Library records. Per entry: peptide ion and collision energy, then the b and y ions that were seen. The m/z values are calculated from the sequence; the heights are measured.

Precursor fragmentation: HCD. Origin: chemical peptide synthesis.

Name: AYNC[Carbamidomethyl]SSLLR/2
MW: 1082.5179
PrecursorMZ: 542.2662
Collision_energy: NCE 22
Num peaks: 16
175.119 11 y1
235.108 39 b2
288.203 8 y2
349.151 14 b3
368.195 2 y6^2+
401.287 5 y3
425.216 69 y7^2+
488.319 13 y4
506.748 23 y8^2+
509.181 9 b4
575.351 35 y5
596.213 2 b5
735.382 39 y6
796.329 2 b7
849.425 100 y7
909.413 4 b8

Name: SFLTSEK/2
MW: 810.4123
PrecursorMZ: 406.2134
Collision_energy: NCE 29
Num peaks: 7
147.113 14 y1
235.108 31 b2
276.155 12 y2
363.187 33 y3
464.235 53 y4
577.319 100 y5
724.388 8 y6

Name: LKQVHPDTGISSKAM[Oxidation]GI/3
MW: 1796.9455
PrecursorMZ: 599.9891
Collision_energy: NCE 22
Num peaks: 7
242.186 40 b2
409.730 20 b7^2+
545.306 40 b10^2+
596.798 100 y12^2+
606.372 40 b5
709.355 60 y7
778.891 60 y15^2+

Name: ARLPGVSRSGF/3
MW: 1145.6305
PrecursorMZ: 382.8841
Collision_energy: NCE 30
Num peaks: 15
166.086 30 y1
223.108 3 y2
228.146 15 b2
310.140 3 y3
341.230 31 b3
403.711 2 y8^2+
419.256 3 b8^2+
466.241 6 y4
491.283 8 b10^2+
495.304 90 b5
538.304 2 y10^2+
553.273 100 y5
594.372 3 b6
652.341 20 y6
709.363 17 y7

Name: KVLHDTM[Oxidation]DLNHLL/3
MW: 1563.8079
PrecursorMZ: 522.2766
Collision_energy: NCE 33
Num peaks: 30
132.102 80 y1
228.171 11 b2
239.660 20 b4^2+
245.186 100 y2
297.174 52 b5^2+
341.255 20 b3
347.698 34 b6^2+
362.703 5 y6^2+
382.245 41 y3
421.215 16 b7^2+
436.221 11 y7^2+
478.314 30 b4
478.729 73 b8^2+
486.745 7 y8^2+
496.288 36 y4
535.271 39 b9^2+
592.292 82 b10^2+
609.372 18 y5
612.788 36 y10^2+
660.822 57 b11^2+
669.330 16 y11^2+
694.388 11 b6
718.864 16 y12^2+
724.399 30 y6
871.434 11 y7
956.451 18 b8
972.482 5 y8
1069.535 9 b9
1087.509 9 y9
1183.578 23 b10

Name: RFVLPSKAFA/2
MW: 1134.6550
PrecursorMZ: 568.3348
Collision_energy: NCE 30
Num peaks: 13
237.123 43 y2
307.195 2 b5^2+
308.160 7 y3
403.245 10 b3
414.758 10 b7^2+
450.277 100 b8^2+
516.329 82 b4
523.811 48 b9^2+
613.382 3 b5
620.340 11 y6
700.414 44 b6
828.509 39 b7
899.546 27 b8

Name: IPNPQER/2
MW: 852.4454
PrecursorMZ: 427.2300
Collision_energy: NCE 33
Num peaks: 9
175.119 15 y1
211.144 3 b2
265.140 7 y4^2+
304.162 4 y2
370.688 23 y6^2+
432.220 5 y3
529.273 100 y4
643.316 38 y5
740.369 35 y6

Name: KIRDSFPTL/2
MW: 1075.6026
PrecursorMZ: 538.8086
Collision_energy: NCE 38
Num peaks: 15
132.102 15 y1
233.150 19 y2
300.677 2 b5^2+
330.202 24 y3
374.211 15 b6^2+
398.287 6 b3
422.737 14 b7^2+
473.261 4 b8^2+
513.314 10 b4
600.346 18 b5
747.415 100 b6
835.431 7 y7
844.468 1 b7
945.515 5 b8
948.515 6 y8

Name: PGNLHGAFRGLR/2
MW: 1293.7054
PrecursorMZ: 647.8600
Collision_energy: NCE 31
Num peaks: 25
155.081 6 b2
175.119 47 y1
269.124 44 b3
288.203 3 y2
345.224 16 y3
382.208 19 b4
388.730 2 y7^2+
457.259 20 y8^2+
475.751 2 b9^2+
501.326 2 y4
504.262 1 b10^2+
513.801 12 y9^2+
519.267 23 b5
560.804 4 b11^2+
570.823 11 y10^2+
576.289 5 b6
599.334 16 y11^2+
647.326 100 b7
719.431 2 y6
776.453 20 y7
794.394 2 b8
913.511 13 y8
950.495 6 b9
1007.517 2 b10
1120.601 18 b11

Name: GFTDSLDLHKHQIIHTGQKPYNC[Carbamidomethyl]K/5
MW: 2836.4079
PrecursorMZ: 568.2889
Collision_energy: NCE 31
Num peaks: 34
147.113 24 y1
205.097 47 b2
306.145 14 b3
307.143 38 y2
341.155 35 y5^2+
405.202 8 y6^2+
411.533 8 y10^3+
421.186 20 y3
497.742 10 y8^2+
498.256 13 b13^3+
548.266 24 y9^2+
575.295 25 y14^3+
584.250 12 y4
616.796 29 y10^2+
617.993 15 y15^3+
626.309 4 b11^2+
634.327 46 b17^3+
663.679 27 y16^3+
673.338 21 y11^2+
681.302 100 y5
690.339 7 b12^2+
701.374 27 y17^3+
729.880 13 y12^2+
739.716 52 y18^3+
777.411 26 y19^3+
793.909 16 y13^2+
806.417 67 b21^3+
809.397 17 y6
844.764 17 y21^3+
862.438 22 y14^2+
926.486 17 y15^2+
927.469 9 y23^3+
994.477 12 y8
1095.525 14 y9